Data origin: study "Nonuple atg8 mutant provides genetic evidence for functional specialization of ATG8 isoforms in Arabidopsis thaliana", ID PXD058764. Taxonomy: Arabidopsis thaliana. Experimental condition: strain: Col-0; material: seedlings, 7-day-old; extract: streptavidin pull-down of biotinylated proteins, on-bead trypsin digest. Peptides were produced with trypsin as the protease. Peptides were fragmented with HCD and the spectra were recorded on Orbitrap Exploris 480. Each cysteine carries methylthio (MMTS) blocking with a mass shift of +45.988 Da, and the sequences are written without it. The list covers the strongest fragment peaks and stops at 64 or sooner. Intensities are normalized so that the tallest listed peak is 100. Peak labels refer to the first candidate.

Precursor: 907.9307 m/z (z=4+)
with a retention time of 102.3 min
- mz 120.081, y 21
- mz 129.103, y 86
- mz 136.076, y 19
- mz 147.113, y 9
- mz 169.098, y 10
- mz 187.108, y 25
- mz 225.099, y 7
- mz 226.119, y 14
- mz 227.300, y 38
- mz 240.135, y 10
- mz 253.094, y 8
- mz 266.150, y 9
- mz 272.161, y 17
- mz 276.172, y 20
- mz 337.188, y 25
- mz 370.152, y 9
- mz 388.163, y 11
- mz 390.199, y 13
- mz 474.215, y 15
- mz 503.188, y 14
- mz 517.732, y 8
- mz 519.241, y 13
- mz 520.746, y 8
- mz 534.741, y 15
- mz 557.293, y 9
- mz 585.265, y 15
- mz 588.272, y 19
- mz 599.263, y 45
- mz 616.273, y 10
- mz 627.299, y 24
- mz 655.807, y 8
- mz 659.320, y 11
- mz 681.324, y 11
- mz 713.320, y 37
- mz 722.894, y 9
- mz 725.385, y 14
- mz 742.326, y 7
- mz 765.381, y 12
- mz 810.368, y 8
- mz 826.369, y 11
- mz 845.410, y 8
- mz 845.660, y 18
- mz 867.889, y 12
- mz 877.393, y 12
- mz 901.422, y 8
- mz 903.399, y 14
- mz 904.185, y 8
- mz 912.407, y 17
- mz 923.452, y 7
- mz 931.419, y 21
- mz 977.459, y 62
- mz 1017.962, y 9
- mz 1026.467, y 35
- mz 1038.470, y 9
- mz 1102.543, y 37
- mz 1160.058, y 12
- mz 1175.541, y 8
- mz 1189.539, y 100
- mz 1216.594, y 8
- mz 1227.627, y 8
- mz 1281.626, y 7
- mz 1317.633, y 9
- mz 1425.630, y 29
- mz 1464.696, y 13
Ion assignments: 120.081 imm. F, 129.103 y1-H2O, 136.076 imm. Y, 147.113 y1, 225.099 internal SH, 253.094 internal HD, 276.172 internal FK, 370.152 b3-H2O, 388.163 b3, 390.199 y3, 503.188 b4, 519.241 y4, 534.741 b9++, 599.263 b10++, 616.273 b5, 627.299 internal PETALD, 655.807 b11++, 659.320 y11++, 713.320 b12++, 765.381 y6, 826.369 b14++, 845.410 y29++++, 845.660 y29++++ isotope, 867.889 b15-H2O++, 903.399 b16-H2O++, 912.407 b16++, 931.419 b8, 977.459 y8, 1026.467 b18++, 1102.543 y19++, 1160.058 y20++, 1189.539 y10, 1216.594 y21++, 1317.633 y11, 1425.630 b12, 1464.696 y12
Interpretation: YSHDLSLDHEIDPETALDIFKPDPDFVENEK (99%)
Formula: C162H238N38O57
Mass error: +1.2 ppm
Cleavages seen: 20 of 30
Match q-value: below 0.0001
Observed mass: 3627.694 Da